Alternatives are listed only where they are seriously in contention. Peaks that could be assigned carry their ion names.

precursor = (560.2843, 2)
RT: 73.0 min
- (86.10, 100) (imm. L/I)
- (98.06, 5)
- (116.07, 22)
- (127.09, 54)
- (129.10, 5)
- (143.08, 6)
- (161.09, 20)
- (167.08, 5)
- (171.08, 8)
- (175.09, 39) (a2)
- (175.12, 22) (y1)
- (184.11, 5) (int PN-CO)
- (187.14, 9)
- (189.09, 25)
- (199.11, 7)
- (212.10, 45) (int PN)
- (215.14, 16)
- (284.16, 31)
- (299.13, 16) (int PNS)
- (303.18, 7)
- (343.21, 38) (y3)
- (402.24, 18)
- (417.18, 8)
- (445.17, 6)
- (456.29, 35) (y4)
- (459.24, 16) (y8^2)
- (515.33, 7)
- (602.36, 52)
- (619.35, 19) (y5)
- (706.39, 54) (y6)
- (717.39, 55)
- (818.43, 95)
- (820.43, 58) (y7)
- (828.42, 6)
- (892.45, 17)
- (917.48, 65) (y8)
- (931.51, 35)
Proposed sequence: AMPNSYLPAR
Probability: 0.99
Other contenders: none
Modifications: none; Mass error: -0.2 ppm; Intensity explained: 50%; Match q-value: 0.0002; Protein: Squalene epoxidase ERG1 (ERG1, P32476); Species: Saccharomyces cerevisiae; Residues whose order the peaks leave open: A1-M2, P8-A9

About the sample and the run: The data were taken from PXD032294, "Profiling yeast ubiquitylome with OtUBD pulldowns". The sample was obtained from Saccharomyces cerevisiae. The sample: material: whole cell lysate, affinity pulldown eluate; medium: YPD; time: mid-exponential phase. Proteins were digested with trypsin. Instrument for these spectra: Q Exactive.